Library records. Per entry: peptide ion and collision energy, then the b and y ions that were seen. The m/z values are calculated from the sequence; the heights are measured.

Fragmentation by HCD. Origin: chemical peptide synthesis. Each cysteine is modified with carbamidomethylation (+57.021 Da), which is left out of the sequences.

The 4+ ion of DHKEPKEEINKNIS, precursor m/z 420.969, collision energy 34
106.050|1000 y1+;
110.071|130 imm. H;
203.099|40 b5+++;
219.134|30 y2+;
253.093|720 b2+;
255.619|50 b4++;
331.826|40 b8+++;
368.193|190 b6++;
381.188|180 b3+;
432.714|120 b7++;
450.233|90 b11+++;
461.272|140 y4+;
488.248|330 b12+++;
497.235|480 b8++;
510.231|400 b4+;
553.777|140 b9++;
575.315|160 y5+;
610.799|80 b10++;
674.846|190 b11++;
731.868|60 b12++;
993.464|20 b8+;
1106.548|20 b9+

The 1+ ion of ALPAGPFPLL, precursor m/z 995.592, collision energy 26
282.181|20 b3+;
342.239|340 y3+;
353.218|10 b4+;
410.240|40 b5+;
489.307|30 y4+;
507.293|30 b6+;
586.360|160 y5+;
643.381|180 y6+;
654.361|230 b7+;
714.419|30 y7+;
751.414|40 b8+;
811.471|1000 y8+;
864.498|100 b9+;
924.555|30 y9+

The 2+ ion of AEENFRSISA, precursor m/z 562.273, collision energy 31
177.087|510 y2+;
201.087|600 b2+;
330.130|50 b3+;
374.175|20 b6++;
417.691|30 b7++;
444.173|10 b4+;
533.304|170 y5+;
591.241|20 b5+;
680.373|240 y6+;
794.416|540 y7+;
834.374|330 b7+;
923.458|1000 y8+;
947.458|250 b8+;
1034.490|90 b9+;
1052.501|60 y9+

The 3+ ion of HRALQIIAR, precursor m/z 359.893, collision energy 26
147.587|75 b2++;
175.119|179 y1+;
180.124|45 y3++;
183.106|90 b3++;
236.666|30 y4++;
239.648|134 b4++;
246.156|343 y2+;
294.167|45 b2+;
303.677|1000 b5++;
359.240|1000 y3+;
365.204|75 b3+;
416.761|30 b7++;
470.806|209 y8++;
472.324|716 y4+;
478.288|284 b4+;
600.383|119 y5+;
606.347|478 b5+;
713.467|30 y6+;
719.431|119 b6+;
784.504|30 y7+

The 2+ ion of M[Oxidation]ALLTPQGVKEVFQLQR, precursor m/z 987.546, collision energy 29
175.119|59 y1+;
219.080|147 b2+;
332.164|294 b3+;
445.248|59 b4+;
546.296|88 b5+;
691.389|59 y5+;
714.902|500 y12++;
765.425|206 y13++;
790.457|29 y6+;
821.967|118 y14++;
878.509|88 y15++;
919.500|88 y7+;
1047.595|118 y8+;
1203.684|118 y10+;
1331.743|29 y11+;
1428.796|1000 y12+;
1529.844|235 y13+;
1642.927|88 y14+

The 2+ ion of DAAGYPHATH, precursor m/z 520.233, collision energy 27
156.077|380 y1+;
187.071|300 b2+;
257.124|50 y2+;
258.108|140 b3+;
281.640|170 y5++;
315.130|210 b4+;
328.162|100 y3+;
363.172|60 y6++;
391.683|140 y7++;
392.175|30 b8++;
427.201|450 y8++;
462.720|110 y9++;
465.220|90 y4+;
478.193|130 b5+;
562.273|1000 y5+;
725.337|110 y6+;
782.358|370 y7+;
853.395|210 y8+;
884.390|50 b9+

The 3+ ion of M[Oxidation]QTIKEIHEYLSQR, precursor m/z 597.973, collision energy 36
175.119|310 y1+;
252.150|10 y4++;
276.101|200 b2+;
303.178|50 y2+;
377.149|90 b3+;
390.210|300 y3+;
466.733|400 y7++;
499.260|50 b8++;
503.294|400 y4+;
523.275|110 y8++;
563.782|60 b9++;
587.796|100 y9++;
651.844|370 y10++;
666.357|960 y5+;
708.386|110 y11++;
747.371|70 b6+;
758.910|190 y12++;
795.400|1000 y6+;
822.939|20 y13++;
860.455|40 b7+;
932.458|580 y7+;
1045.542|230 y8+;
1174.585|190 y9+;
1302.680|70 y10+

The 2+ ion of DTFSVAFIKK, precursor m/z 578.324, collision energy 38
147.113|350 y1+;
217.082|720 b2+;
275.208|1000 y2+;
364.150|70 b3+;
388.292|350 y3+;
396.753|10 y7++;
451.182|70 b4+;
535.360|220 y4+;
606.397|390 y5+;
705.466|170 y6+;
792.498|340 y7+;
939.566|60 y8+

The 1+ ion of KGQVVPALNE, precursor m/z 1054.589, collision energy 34
186.124|60 b2+;
262.103|80 y2+;
314.182|140 b3+;
375.187|90 y3+;
413.251|480 b4+;
446.225|20 y4+;
512.319|1000 b5+;
543.277|600 y5+;
609.372|40 b6+;
642.346|110 y6+;
680.409|100 b7+;
793.493|130 b8+;
907.536|40 b9+

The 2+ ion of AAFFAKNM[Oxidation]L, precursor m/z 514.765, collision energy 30
132.102|120 y1+;
143.081|280 b2+;
279.137|40 y2+;
290.150|330 b3+;
370.194|70 y6++;
375.700|20 b7++;
393.180|170 y3+;
437.218|40 b4+;
443.728|140 y7++;
449.218|20 b8++;
508.255|10 b5+;
521.275|260 y4+;
592.312|1000 y5+;
739.381|750 y6+;
750.393|80 b7+;
886.449|240 y7+;
897.429|40 b8+;
957.486|40 y8+

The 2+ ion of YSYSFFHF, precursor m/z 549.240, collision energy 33
166.086|60 y1+;
251.103|340 b2+;
303.145|1000 y2+;
450.214|290 y3+;
597.282|170 y4+;
684.314|440 y5+;
847.377|450 y6+;
934.409|510 y7+

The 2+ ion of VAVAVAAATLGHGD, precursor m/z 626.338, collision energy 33
134.045|20 y1+;
171.113|960 b2+;
270.181|850 b3+;
328.125|380 y3+;
341.218|1000 b4+;
385.147|380 y4+;
440.287|120 b5+;
456.233|20 y10++;
498.231|200 y5+;
511.324|80 b6+;
582.361|40 b7+;
599.278|270 y6+;
653.398|10 b8+;
670.315|320 y7+;
741.353|490 y8+;
812.390|940 y9+;
911.458|450 y10+;
982.495|480 y11+;
1081.564|140 y12+;
1152.601|40 y13+

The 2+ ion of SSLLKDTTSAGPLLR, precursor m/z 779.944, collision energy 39
175.071|144 b2+;
175.119|247 y1+;
288.155|258 b3+;
288.203|31 y2+;
357.219|52 y7++;
401.239|31 b4+;
498.340|72 y4+;
555.361|186 y5+;
579.828|82 y11++;
626.398|134 y6+;
636.346|10 b13++;
644.361|62 b6+;
713.430|237 y7+;
814.478|289 y8+;
915.526|711 y9+;
1030.553|1000 y10+;
1061.547|52 b11+;
1158.648|495 y11+;
1271.732|165 y12+